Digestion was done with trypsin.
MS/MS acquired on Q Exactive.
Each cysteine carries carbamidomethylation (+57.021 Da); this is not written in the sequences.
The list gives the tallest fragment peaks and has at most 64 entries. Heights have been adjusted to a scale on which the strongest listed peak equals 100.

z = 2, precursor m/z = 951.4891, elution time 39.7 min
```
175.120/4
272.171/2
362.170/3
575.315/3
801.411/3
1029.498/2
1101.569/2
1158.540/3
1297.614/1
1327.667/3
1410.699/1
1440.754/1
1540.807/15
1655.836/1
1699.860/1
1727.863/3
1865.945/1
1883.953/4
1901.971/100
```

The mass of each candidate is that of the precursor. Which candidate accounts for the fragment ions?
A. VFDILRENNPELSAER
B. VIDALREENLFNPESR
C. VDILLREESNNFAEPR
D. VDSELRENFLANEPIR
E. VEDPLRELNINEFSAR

Final answer: A, VFDILRENNPELSAER. Matching the b and y ions to the spectrum gives 12 for A, 2 for B, 3 for C, 2 for D and 2 for E.

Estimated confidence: 0.99
Peak annotations:
175.120  y1
575.315  y5
801.411  y7
1029.498  y9
1158.540  y10
1540.807  y13
1655.836  y14
362.170  b3
1101.569  b9
1327.667  b11
1440.754  b12
1727.863  b15
1297.614  y11-17
1410.699  y12-17
1699.860  a15
1901.971  parent